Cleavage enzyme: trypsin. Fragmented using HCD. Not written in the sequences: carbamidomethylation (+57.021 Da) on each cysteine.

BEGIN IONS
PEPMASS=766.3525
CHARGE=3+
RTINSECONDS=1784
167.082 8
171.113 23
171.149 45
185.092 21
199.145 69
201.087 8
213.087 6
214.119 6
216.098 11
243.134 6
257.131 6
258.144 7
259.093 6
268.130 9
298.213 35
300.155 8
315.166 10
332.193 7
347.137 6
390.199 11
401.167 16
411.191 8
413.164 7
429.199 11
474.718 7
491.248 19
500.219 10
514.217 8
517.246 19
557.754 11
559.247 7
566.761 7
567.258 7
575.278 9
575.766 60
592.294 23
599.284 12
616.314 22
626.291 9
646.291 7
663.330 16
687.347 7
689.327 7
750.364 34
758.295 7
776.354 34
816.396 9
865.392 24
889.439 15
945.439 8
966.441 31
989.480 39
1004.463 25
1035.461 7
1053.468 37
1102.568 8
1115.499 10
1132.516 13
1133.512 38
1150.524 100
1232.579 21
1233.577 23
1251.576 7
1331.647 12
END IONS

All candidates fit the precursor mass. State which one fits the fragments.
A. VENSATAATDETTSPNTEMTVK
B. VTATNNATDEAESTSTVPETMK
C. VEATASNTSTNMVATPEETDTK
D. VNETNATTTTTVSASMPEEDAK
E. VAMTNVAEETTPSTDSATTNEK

E
Matched b and y fragment ions: 0 for A, 0 for B, 1 for C, 2 for D and 18 for E.

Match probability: 99%
Peak assignments: 167.082 int. PS-H2O | 171.113 b2 | 185.092 int. PS | 201.087 int. AE | 214.119 int. NV | 216.098 int. TN | 258.144 y2-H2O | 259.093 int. EE | 300.155 int. VAE | 315.166 int. TNV | 347.137 int. MTN | 390.199 y3 | 401.167 int. PSTD | 429.199 int. VAEE | 474.718 y9-H2O++ | 491.248 y4 | 500.219 b5-NH3 | 517.246 b5 | 566.761 y11-H2O++ | 567.258 y11-NH3++ | 575.766 y11++ | 592.294 y5 | 599.284 b6-NH3 | 616.314 b6 | 626.291 y12++ | 663.330 y6 | 687.347 b7 | 750.364 y7 | 816.396 b8 | 865.392 y8 | 945.439 b9 | 966.441 y9 | 1035.461 y10-H2O | 1053.468 y10 | 1132.516 y11-H2O | 1150.524 y11 | 1251.576 y12